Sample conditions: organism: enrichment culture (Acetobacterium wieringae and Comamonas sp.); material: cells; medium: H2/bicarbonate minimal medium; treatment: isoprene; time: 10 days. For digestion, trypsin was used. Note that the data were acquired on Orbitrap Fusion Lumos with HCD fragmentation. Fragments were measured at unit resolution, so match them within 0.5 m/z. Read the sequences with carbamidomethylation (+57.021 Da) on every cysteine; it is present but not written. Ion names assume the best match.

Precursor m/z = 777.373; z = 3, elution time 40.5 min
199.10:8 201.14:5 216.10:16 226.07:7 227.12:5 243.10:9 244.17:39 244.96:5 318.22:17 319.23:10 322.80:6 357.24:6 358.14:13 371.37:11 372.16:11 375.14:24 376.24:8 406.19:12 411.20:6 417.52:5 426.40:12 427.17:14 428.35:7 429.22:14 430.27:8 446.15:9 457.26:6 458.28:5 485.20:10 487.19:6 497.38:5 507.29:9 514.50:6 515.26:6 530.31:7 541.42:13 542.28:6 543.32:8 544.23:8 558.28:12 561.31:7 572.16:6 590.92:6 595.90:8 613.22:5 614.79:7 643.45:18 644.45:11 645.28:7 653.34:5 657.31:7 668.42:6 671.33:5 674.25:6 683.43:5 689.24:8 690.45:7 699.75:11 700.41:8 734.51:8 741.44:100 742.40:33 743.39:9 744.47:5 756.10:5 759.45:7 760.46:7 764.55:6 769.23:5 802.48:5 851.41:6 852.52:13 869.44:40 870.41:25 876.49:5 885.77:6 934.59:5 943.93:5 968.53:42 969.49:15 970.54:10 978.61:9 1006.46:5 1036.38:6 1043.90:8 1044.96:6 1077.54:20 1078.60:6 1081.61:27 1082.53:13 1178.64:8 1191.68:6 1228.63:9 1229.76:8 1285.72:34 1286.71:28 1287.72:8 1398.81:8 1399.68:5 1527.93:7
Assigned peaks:
y3 +SGR 319.23
y4 +S 406.19
y5 +T 507.29
y6^2 +H 322.80
y7 +P 741.44
y7^2 371.37
y8 +Q 869.44
y9 +V 968.53
y10 +L 1081.61
y10^2 541.42
y11 +F 1228.63
y11^2 614.79
y12 +G 1285.72
y12^2 643.45
y13 +L 1398.81
y13^2 699.75
y14 +E 1527.93
y14^2 764.55
y18^2 978.61
b2 +NE 244.17
b3 +M 375.14
b4 +A 446.15
b5 +D 561.31
b6 +L 674.25
b18^2 1006.46
y8-18 851.41
y8-17 852.52
b2-18 226.07
b3-18 357.24
b3-17 358.14
b6-17 657.31
a2 216.10
b4-17 or y12^3 429.22
b3 13C 376.24
y7 13C 742.40
y8 13C 870.41
y9 13C 969.49
y10 13C 1082.53
y11 13C 1229.76
y12 13C 1286.71
y13 13C 1399.68
Best match: NEMADLEELGFLVQPHTSSGR
Confidence: 0.99
Other possibilities: none found
Modified residues: none
Matched intensity: 61%
Bond coverage: 17 of 20
Order not shown by the fragments: N1-E2, S19-R21